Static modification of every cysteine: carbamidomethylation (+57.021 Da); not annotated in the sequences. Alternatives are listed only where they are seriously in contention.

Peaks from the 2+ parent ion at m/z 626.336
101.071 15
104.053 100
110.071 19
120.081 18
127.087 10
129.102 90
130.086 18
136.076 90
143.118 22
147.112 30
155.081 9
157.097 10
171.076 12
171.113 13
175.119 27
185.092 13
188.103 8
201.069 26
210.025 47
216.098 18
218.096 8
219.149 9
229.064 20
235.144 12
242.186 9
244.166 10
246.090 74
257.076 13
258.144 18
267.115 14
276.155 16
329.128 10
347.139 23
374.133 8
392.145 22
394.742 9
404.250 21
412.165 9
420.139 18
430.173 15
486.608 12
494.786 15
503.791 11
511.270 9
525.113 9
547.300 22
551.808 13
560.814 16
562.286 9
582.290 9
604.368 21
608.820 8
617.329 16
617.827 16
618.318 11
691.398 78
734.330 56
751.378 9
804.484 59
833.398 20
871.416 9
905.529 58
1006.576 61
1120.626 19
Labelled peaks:
m/z 147.112: y1 +K
m/z 276.155: y2 +E
m/z 404.250: y3 +K
m/z 604.368: y5 +SL
m/z 691.398: y6 +S
m/z 804.484: y7 +L
m/z 905.529: y8 +T
m/z 1006.576: y9 +T
m/z 503.791: y9^2
m/z 1120.626: y10 +N
m/z 560.814: y10^2
m/z 246.090: b2 +MN
m/z 347.139: b3 +T
m/z 129.102: y1-H2O
m/z 130.086: y1-NH3
m/z 258.144: y2-H2O
m/z 494.786: y9-H2O^2
m/z 551.808: y10-H2O^2
m/z 229.064: b2-NH3
m/z 329.128: b3-H2O
m/z 430.173: b4-H2O
m/z 218.096: a2
m/z 617.329: prec-H2O^2
m/z 188.103: int(NT-CO)
m/z 216.098: int(NT)
m/z 242.186: int(LK)
m/z 104.053: immonium M
m/z 617.827: prec-H2O^2 iso1
Top candidate: MNTTLSSLKEK, confident, 99%
Modified residues: none
Elemental formula: C52H94N14O19S
Explained intensity: 57%
Cleavages seen: 9 of 10
From protein: Cytosolic phospholipase A2 (PLA2G4A, P47712)

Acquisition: Sample species: Homo sapiens. The peptides result from digestion with trypsin. Acquired with HCD fragmentation.